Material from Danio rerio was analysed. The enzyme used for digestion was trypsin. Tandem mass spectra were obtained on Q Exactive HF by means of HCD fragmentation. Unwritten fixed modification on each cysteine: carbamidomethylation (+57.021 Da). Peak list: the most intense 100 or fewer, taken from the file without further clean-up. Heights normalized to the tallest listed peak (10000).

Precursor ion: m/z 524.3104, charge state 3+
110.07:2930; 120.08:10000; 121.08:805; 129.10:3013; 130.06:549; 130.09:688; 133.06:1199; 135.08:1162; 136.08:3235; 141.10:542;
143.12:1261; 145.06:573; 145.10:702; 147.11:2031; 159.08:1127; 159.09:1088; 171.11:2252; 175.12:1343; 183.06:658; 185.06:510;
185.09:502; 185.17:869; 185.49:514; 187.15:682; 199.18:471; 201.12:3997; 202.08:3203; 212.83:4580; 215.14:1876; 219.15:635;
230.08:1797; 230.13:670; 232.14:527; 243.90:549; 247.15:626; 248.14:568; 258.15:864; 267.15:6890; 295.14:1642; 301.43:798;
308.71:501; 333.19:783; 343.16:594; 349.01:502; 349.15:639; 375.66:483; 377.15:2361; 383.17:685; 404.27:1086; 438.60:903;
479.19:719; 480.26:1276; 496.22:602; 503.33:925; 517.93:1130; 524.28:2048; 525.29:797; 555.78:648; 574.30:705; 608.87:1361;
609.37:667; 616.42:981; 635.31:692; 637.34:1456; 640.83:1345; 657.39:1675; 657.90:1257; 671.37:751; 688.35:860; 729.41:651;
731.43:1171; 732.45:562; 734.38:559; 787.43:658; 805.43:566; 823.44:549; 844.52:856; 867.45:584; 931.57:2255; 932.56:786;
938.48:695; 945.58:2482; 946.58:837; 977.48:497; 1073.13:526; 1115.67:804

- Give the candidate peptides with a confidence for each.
  LGSPTGITLDLVTKR, probability 99%

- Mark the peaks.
  143.12 = a2 | 171.11 = b2 | 175.12 = y1 | 258.15 = b3 | 308.71 = y5²⁺ | 404.27 = y3 | 438.60 = y12³⁺ | 503.33 = y4 | 608.87 = y11²⁺ | 609.37 = y11²⁺ isotope | 616.42 = y5 | 657.39 = y12²⁺ | 657.90 = y12²⁺ isotope | 729.41 = y14²⁺ | 731.43 = y6 | 844.52 = y7 | 945.58 = y8 | 946.58 = y8 isotope | 1115.67 = y10